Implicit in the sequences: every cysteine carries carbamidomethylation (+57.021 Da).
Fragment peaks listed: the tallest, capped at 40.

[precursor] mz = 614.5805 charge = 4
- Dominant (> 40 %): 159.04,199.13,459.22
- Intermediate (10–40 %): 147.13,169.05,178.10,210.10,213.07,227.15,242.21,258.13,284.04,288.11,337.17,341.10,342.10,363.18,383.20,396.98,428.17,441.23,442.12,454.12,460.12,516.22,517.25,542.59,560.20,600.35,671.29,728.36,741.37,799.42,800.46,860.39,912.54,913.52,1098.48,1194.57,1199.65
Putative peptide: no peptide assigned
Precursor neutral mass: 2454.293 Da

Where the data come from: Digestion enzyme: trypsin. Ion dissociation was performed by HCD. Fragment tolerance: 0.5 m/z.